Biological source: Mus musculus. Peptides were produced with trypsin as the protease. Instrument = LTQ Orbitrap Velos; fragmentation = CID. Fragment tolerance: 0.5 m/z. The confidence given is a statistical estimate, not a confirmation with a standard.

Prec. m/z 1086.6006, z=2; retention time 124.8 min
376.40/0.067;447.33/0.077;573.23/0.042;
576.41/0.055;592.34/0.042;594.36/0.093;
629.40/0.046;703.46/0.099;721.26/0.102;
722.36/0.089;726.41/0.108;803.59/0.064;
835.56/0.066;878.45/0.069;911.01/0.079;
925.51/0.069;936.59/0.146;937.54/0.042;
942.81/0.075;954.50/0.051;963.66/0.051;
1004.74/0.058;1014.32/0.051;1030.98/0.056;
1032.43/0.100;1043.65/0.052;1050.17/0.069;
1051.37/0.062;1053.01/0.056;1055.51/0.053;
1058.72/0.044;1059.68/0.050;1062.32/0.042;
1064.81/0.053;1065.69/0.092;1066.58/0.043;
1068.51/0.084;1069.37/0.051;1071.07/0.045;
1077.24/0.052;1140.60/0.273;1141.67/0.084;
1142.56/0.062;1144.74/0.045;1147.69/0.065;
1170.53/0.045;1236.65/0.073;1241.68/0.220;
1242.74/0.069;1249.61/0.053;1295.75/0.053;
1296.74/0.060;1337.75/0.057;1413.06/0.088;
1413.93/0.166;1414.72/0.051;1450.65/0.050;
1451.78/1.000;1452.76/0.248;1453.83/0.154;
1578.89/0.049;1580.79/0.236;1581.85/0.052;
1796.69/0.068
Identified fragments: y2 = 447.33; b5 = 592.34; y3 = 594.36; b6 = 721.26; y4 = 722.36; y11²⁺ = 726.41; y5 = 835.56; y6 = 936.59; y6+i = 937.54; y15²⁺ = 954.50; b9 = 1032.43; y7-H2O = 1065.69; y8 = 1140.60; y8+i = 1141.67; b11 = 1236.65; y9 = 1241.68; y9+i = 1242.74; b13 = 1450.65; y11 = 1451.78; y11+i = 1452.76; b14 = 1578.89; y12 = 1580.79; y12+i = 1581.85
Best candidate: TYLDVEPITGFTLQFAK[TMT6plex]
ID confidence: 99%
PTMs: a TMT 6/10/11-plex tag on K17 | Calculated monoisotopic mass: 2171.1717 Da | Bonds covered: 10 of 16 | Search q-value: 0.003 | Source protein: Platelet glycoprotein 4 (Cd36, Q08857) | Location: 369-385 | Organism: Mus musculus | Neutral mass: 2171.187 Da | Order taken from the database: T1-Y2, L3-V5, P7-I8, G10-F11, A16-K17